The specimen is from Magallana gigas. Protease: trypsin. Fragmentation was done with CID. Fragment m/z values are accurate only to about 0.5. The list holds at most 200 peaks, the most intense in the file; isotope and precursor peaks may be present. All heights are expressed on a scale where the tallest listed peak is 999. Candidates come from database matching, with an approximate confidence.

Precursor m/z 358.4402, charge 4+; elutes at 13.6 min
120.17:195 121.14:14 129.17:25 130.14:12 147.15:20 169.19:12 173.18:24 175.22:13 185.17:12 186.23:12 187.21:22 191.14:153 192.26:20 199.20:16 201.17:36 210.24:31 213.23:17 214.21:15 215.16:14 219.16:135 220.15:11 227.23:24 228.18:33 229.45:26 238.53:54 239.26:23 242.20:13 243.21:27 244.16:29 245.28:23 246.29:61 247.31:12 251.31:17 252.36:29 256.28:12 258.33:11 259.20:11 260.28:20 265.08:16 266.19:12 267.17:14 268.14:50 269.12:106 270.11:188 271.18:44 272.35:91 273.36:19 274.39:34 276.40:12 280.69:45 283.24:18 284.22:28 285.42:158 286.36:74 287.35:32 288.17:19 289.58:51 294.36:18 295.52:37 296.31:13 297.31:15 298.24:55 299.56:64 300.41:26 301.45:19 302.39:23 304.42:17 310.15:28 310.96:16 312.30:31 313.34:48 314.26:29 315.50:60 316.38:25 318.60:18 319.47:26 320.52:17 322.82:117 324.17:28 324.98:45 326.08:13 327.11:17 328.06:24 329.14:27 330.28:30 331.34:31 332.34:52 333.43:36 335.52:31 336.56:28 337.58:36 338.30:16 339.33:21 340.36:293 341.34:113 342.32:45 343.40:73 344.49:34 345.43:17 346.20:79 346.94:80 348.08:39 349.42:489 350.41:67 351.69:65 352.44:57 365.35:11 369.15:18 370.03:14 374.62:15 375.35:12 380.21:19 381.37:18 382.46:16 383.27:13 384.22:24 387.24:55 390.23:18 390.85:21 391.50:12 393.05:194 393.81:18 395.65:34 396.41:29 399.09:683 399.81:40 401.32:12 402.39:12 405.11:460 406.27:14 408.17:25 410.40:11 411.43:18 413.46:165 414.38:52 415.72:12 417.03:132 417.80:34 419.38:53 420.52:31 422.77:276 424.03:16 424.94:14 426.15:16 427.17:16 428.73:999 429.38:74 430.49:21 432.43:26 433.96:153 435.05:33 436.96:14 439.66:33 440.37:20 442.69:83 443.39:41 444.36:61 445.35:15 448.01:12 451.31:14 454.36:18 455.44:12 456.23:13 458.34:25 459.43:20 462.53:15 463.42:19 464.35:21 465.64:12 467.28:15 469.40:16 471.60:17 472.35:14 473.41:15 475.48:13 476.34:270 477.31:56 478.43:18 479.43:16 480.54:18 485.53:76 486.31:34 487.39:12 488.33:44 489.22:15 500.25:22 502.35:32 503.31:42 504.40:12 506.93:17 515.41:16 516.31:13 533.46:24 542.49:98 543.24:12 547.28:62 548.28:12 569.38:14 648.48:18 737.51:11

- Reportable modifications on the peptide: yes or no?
  No, nothing to report.

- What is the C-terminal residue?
  Lysine, written K.

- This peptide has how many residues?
  Residues: 14.

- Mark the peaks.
  - 120.17: F immonium
- 191.14: a(2)
- 219.16: b(2)
- 399.09: y(12)-H2O^3+
- 405.11: y(12)^3+
- 417.03: y(9)^2+
- 428.73: y(13)^3+
- 433.96: b(8)-H2O^2+
- 442.69: b(8)^2+
- 476.34: y(5)
- 477.31: y(5) M+1
- 542.49: y(11)^2+
- 547.28: y(6)
- 548.28: y(6) M+1

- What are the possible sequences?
  FAELHGQTAGSGKK
Estimated probability: 99%
Next best: none found

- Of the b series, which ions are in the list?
  b2 and b8.

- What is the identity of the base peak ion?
  At m/z 428.73 the ion is y(13)^3+, which denotes the last 13 residues (AELHGQTAGSGKK), charge 3+.

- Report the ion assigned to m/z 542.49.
  m/z 542.49 corresponds to y(11)^2+, i.e. the last 11 residues (LHGQTAGSGKK), charge 2+.